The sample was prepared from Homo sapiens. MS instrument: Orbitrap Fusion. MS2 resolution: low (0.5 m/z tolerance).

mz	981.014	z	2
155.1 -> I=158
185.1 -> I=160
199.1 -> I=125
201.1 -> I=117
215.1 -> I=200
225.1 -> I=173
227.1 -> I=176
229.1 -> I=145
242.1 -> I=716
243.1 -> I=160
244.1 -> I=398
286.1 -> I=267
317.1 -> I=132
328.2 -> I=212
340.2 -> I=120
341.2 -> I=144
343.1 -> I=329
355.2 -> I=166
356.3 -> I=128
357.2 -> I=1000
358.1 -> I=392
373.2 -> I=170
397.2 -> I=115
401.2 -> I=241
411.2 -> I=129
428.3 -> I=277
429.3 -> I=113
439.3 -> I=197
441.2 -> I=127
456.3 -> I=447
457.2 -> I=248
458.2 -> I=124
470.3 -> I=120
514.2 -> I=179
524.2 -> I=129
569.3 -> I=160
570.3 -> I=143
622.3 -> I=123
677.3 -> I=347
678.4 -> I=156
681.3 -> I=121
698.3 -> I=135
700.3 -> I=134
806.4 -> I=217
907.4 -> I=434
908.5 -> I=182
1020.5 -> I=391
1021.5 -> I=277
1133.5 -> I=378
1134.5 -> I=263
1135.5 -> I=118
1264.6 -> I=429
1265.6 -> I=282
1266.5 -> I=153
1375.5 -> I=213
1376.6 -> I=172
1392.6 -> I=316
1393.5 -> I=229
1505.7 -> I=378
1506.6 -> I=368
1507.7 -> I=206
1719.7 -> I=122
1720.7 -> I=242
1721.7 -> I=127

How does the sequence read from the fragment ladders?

The uncharged mass of the precursor at m/z 981.014 (2+) is 1960.013 Da.

Stepping through the y ions from the C-terminus, beginning from water plus a proton (19.018):
y? 155.1: +136.1 = a gap of unknown composition
y? 286.1: +131.0 = M
y? 401.2: +115.1 = D
y? 514.2: +113.0 = L/I
y? 677.3: +163.1 = Y
y? 806.4: +129.1 = E
y? 907.4: +101.0 = T
y? 1020.5: +113.1 = L/I
y? 1133.5: +113.0 = L/I
y? 1264.6: +131.1 = M
y? 1392.6: +128.0 = K/Q
y? 1505.7: +113.1 = L/I
y? 1719.7: +214.0 = a gap that could be D + V, or L/I + T
From the end of the y ladder to the whole peptide (MH+): 241.3 = a gap that could be K/Q + L/I

b series, N-terminal end first, starting from the mass of a proton (1.007):
b2 242.1: +241.1 = a gap that could be K/Q + L/I
b3 357.2: +115.1 = D
b4 456.3: +99.1 = V
b5 569.3: +113.0 = L/I

These singly charged ions give only part of the sequence: <241.1>DVL(K/Q)MLLTEYLDM<136.1>. L is written for L/I.

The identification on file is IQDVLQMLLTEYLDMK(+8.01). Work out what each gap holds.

The gap of 241.1 is IQ, calculated 241.143.
The gap of 136.1 is K(+8.01), calculated 136.109.
The whole peptide comes to 1960.014 Da, against 1960.013 measured.

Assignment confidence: 99%
What each peak is: y1 (155.1), y2 (286.1), y3 (401.2), y4 (514.2), y5 (677.3), y6 (806.4), y7 (907.4), y8 (1020.5), y9 (1133.5), y10 (1264.6), y11 (1392.6), y12 (1505.7), y14 (1719.7), b2 (242.1), b3 (357.2), b4 (456.3), b5 (569.3), b2-NH3 (225.1), b3-NH3 (340.2), b4-NH3 (439.3), a4 (428.3), y5 isotope (678.4), y7 isotope (908.5), y8 isotope (1021.5), y9 isotope (1134.5), y10 isotope (1265.6), y11 isotope (1393.5), y12 isotope (1506.6)